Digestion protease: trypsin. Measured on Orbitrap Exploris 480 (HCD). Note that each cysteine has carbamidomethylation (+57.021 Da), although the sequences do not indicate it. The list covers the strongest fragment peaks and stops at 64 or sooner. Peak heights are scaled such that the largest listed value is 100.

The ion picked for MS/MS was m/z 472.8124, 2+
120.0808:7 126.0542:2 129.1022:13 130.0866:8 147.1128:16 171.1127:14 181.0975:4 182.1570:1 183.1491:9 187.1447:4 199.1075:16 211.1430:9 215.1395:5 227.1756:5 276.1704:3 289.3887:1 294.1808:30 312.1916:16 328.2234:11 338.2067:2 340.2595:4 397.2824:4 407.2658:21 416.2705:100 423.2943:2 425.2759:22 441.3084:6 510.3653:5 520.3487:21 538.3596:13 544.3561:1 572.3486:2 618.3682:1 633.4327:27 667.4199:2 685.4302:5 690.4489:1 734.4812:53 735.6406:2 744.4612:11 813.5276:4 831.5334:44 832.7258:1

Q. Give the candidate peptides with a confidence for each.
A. IPTLLLFK
Estimated confidence: very high

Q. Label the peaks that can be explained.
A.
120.0808  imm. F
129.1022  y1-H2O
130.0866  y1-NH3
147.1128  y1
171.1127  int(PT-CO)
181.0975  int(PT-H2O)
183.1491  a2
187.1447  int(TL-CO)
199.1075  int(PT)
211.1430  b2
215.1395  int(TL)
227.1756  int(LL)
276.1704  y2-H2O
294.1808  y2
312.1916  b3
328.2234  int(TLL)
340.2595  int(LLL)
397.2824  a4
407.2658  y3
416.2705  y7(2+)
425.2759  b4
441.3084  int(TLLL)
510.3653  a5
520.3487  y4
538.3596  b5
633.4327  y5
685.4302  int(PTLLLF)
734.4812  y6
813.5276  y7-H2O
831.5334  y7

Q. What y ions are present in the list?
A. y1, y2, y3, y4, y5, y6 and y7.